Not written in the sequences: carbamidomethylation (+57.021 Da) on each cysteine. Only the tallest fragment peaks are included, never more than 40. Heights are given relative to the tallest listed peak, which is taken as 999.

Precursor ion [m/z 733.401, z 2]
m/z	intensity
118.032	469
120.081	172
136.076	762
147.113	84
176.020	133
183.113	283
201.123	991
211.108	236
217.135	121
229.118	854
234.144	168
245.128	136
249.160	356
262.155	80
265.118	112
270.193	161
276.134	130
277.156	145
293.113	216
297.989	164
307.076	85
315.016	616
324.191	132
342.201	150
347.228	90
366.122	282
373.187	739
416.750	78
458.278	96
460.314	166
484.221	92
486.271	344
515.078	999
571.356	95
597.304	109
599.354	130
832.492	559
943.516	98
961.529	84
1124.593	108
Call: EVIYEPFQLLSK (confidence 99%)
Mods: none; Molecular formula: C70H108N14O20; Explained intensity: 66%; Protein match: Testis-expressed protein 2 (TEX2, Q8IWB9); Residues: 296-307; Protein's organism: Homo sapiens; Order not fixed by the main ion series: E1-V2, P6-Q8
Ion assignments:
118.032	469	?
120.081	172	immonium F
136.076	762	immonium Y
147.113	84	y1
176.020	133	?
183.113	283	?
201.123	991	a2
211.108	236	b2-H2O
217.135	121	PF-CO internal
229.118	854	b2
234.144	168	y2
245.128	136	PF internal
249.160	356	IY-CO internal
262.155	80	?
265.118	112	YE-CO internal
270.193	161	?
276.134	130	FQ internal
277.156	145	IY internal
293.113	216	YE internal
297.989	164	?
307.076	85	?
315.016	616	?
324.191	132	b3-H2O
342.201	150	b3
347.228	90	y3
366.122	282	?
373.187	739	PFQ internal
416.750	78	y7++
458.278	96	?
460.314	166	y4
484.221	92	?
486.271	344	PFQL internal
515.078	999	?
571.356	95	?
597.304	109	?
599.354	130	PFQLL internal
832.492	559	y7
943.516	98	y8-H2O
961.529	84	y8
1124.593	108	y9

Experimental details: Derived from Homo sapiens. Conditions of this sample: material: primary macrophages; treatment: uninfected; time: 6 h; extract: phosphopeptide enrichment (iron affinity); method: Q Exactive positive DDA top10 HCD, 110 min gradient. Frag. method: HCD.